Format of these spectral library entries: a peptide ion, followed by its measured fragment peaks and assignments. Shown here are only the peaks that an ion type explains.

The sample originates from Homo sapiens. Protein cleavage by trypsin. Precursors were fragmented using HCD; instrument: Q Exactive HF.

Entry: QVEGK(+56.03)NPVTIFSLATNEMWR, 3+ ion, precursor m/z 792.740
169.134[0.18] [internal PV-CO], 175.120[0.28] [y1], 183.114[0.14] [internal VT-H2O], 187.144[0.12] [internal TI-CO], 197.130[0.05] [internal PV], 200.140[0.14] [a2],
201.124[0.05] [internal VT], 211.109[0.08] [b2-NH3], 215.140[0.09] [internal TI], 228.136[0.09] [b2], 235.110[0.06] [internal FS], 242.151[0.05] [internal GK(+56.03)],
261.163[0.06] [internal IF], 280.166[0.21] [internal PVT-H2O], 298.177[0.07] [internal PVT], 299.174[0.08] [internal K(+56.03)N], 330.182[0.12] [internal IFS-H2O], 340.154[0.06] [b3-NH3],
347.681[0.07] [b6-H2O(2+)], 348.192[0.06] [internal IFS], 356.194[0.07] [internal GK(+56.03)N], 356.686[0.08] [b6(2+)], 357.182[0.05] [b3], 361.198[0.20] [y2],
371.193[0.07] [internal EGK(+56.03)], 405.214[0.07] [b7(2+)], 412.221[0.06] [internal NPVT], 414.196[0.08] [b4], 454.745[0.09] [b8(2+)], 485.237[0.06] [internal EGK(+56.03)N],
492.241[0.13] [y3], 496.265[0.42] [b9-H2O(2+)], 505.275[0.13] [b9(2+)], 552.809[0.23] [b10-H2O(2+)], 581.294[0.15] [b5-NH3], 598.320[0.12] [b5],
621.283[0.13] [y4], 669.854[0.05] [b12-H2O(2+)], 694.357[0.23] [b6-H2O], 695.341[0.20] [b6-NH3], 712.365[0.59] [b6], 735.322[0.25] [y5],
819.349[0.06] [y6-NH3], 836.374[0.74] [y6], 889.399[0.11] [y7-H2O], 890.388[0.08] [y7-NH3], 891.458[0.05] [b8-NH3], 907.411[1.00] [y7],
991.523[0.34] [b9-H2O], 1009.525[0.18] [b9], 1020.498[0.30] [y8], 1089.524[0.12] [y9-H2O], 1104.622[0.09] [b10-H2O], 1105.609[0.05] [b10-NH3],
1107.529[0.73] [y9], 1122.624[0.08] [b10], 1236.587[0.09] [y10-H2O], 1237.576[0.10] [y10-NH3], 1254.597[0.44] [y10], 1338.701[0.11] [b12-H2O],
1367.672[0.15] [y11], 1450.726[0.06] [y12-H2O], 1468.738[0.35] [y12]
Conf.: probable

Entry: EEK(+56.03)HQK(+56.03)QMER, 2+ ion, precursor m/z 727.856
110.072[0.12] [imm. H], 158.092[0.03] [y1-NH3], 175.119[0.25] [y1], 231.098[0.03] [a2], 266.124[0.03] [internal HQ], 287.135[0.17] [y2-NH3],
294.192[0.03] [internal K(+56.03)H-CO], 304.161[0.07] [y2], 322.187[0.06] [internal K(+56.03)H], 425.204[0.14] [b3-H2O], 435.203[0.12] [y3], 443.214[0.15] [b3],
450.244[0.02] [internal K(+56.03)HQ], 506.755[0.30] [y7(2+)], 552.278[0.05] [a4], 562.262[0.09] [b4-H2O], 563.262[0.19] [y4], 579.289[0.03] [internal EK(+56.03)HQ],
580.273[0.09] [b4], 590.304[0.04] [y8-NH3(2+)], 598.815[0.37] [y8(2+)], 654.332[0.05] [y9-H2O(2+)], 663.333[0.08] [y9(2+)], 708.327[0.06] [b5],
718.850[1.00] [precursor-H2O(2+)], 747.383[0.31] [y5], 857.427[0.05] [y6-H2O], 858.418[0.06] [y6-NH3], 874.445[0.04] [b6-H2O], 875.443[0.49] [y6],
892.455[0.06] [b6], 1002.503[0.04] [b7-H2O], 1012.501[0.36] [y7], 1020.517[0.04] [b7], 1196.624[0.04] [y8], 1262.578[0.03] [b9-H2O],
1280.589[0.03] [b9]
Conf.: probable

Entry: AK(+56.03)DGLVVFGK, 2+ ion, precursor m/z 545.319
84.082[0.75] [imm. K-NH3], 86.097[0.42] [imm. L/I], 120.081[0.39] [imm. F], 129.103[0.20] [y1-H2O], 130.087[0.04] [y1-NH3], 147.113[0.15] [y1],
186.125[0.05] [y2-H2O], 187.109[0.03] [y2-NH3], 204.135[0.39] [y2], 228.171[0.03] [a2], 239.140[0.29] [b2-NH3], 256.166[0.51] [b2],
270.183[0.06] [internal GLV], 286.141[0.27] [internal DGL], 300.156[0.15] [internal K(+56.03)D], 351.203[0.78] [y3], 357.177[0.04] [internal K(+56.03)DG], 369.252[0.06] [internal GLVV],
371.193[0.21] [b3], 385.210[0.33] [internal DGLV], 411.189[0.03] [b4-NH3], 450.272[0.46] [y4], 470.263[0.04] [internal K(+56.03)DGL], 500.798[0.03] [y9-H2O(2+)],
509.803[0.16] [y9(2+)], 541.304[0.05] [b5], 549.340[0.16] [y5], 662.422[0.10] [y6], 719.448[0.37] [y7], 816.465[0.04] [y8-H2O],
834.474[1.00] [y8]
Conf.: probable